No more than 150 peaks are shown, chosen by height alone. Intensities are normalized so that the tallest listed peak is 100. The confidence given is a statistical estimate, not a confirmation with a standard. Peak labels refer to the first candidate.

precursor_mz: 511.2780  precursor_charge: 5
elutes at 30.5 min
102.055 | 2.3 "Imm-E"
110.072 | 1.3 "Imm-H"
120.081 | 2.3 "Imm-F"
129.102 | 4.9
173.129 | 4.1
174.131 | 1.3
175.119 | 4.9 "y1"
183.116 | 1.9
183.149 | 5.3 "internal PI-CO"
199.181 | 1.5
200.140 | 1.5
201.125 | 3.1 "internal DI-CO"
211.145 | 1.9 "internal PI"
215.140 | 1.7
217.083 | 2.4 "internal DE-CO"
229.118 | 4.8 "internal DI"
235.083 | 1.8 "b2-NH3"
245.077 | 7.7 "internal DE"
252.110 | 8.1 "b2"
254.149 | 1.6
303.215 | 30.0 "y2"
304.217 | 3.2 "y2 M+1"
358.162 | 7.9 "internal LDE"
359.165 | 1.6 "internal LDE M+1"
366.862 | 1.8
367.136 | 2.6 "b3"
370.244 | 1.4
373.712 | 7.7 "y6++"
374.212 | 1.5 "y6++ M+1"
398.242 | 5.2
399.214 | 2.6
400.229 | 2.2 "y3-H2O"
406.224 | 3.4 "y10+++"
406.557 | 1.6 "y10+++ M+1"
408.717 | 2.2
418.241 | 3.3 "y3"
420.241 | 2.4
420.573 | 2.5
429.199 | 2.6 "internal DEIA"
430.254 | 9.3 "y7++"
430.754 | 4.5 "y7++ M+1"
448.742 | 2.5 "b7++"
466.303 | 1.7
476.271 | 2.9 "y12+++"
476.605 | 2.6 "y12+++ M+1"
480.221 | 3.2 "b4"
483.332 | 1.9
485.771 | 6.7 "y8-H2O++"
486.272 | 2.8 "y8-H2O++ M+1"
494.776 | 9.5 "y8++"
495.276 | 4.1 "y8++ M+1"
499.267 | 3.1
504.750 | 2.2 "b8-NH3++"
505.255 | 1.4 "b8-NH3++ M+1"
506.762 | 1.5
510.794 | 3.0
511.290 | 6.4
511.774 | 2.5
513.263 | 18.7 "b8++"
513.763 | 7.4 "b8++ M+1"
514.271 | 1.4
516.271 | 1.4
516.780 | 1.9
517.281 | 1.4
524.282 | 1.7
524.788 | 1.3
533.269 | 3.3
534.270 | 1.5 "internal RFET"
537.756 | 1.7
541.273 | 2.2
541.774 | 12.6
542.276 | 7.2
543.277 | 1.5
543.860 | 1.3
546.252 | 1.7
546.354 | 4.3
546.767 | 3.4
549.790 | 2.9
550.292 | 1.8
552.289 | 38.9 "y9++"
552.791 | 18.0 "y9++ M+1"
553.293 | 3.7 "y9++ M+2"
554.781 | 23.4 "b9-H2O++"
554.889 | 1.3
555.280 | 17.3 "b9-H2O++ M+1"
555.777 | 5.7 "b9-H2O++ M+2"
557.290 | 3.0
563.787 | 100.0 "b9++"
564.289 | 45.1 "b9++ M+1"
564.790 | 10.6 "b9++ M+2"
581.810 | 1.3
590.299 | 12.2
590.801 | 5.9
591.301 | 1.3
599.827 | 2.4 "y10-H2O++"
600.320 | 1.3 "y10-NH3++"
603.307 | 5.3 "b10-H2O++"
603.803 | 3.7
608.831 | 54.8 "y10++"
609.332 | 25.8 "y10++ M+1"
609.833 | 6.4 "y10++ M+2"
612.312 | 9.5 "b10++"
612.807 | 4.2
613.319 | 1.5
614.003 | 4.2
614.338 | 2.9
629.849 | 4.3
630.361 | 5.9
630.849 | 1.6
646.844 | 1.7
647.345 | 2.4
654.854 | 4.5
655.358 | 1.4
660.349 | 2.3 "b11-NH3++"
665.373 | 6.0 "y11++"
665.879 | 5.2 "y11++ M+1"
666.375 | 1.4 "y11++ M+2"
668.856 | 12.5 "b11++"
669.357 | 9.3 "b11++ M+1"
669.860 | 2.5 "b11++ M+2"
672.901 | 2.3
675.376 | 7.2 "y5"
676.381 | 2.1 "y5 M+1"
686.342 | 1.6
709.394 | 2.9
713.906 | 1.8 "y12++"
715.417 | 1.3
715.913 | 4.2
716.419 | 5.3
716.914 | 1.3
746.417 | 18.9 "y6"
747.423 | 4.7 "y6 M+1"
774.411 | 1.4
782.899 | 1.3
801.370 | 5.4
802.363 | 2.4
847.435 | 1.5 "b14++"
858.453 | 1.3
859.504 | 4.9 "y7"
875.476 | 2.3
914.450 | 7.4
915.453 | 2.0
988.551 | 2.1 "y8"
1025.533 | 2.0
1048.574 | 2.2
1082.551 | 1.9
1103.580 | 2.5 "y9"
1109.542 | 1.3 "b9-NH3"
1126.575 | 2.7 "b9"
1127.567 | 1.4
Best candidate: NHDIIRFETPILDEIAEKDKR
Confidence: firm, 99%
Also possible: none close
Mods: none
Calculated mass: 2551.3395 Da
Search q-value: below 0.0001
Residues the ladder does not order: N1-H2, I5-F7, E17-K18

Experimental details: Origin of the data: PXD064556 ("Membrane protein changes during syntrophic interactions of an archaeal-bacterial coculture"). The study's record names Nitratidesulfovibrio vulgaris str. Hildenborough and Methanococcus maripaludis S2. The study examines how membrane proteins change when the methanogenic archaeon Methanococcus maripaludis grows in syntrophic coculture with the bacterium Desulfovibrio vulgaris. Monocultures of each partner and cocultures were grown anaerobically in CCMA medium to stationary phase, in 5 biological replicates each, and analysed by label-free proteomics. Proteolytic enzyme: trypsin. Instrument: Orbitrap Exploris 480, HCD.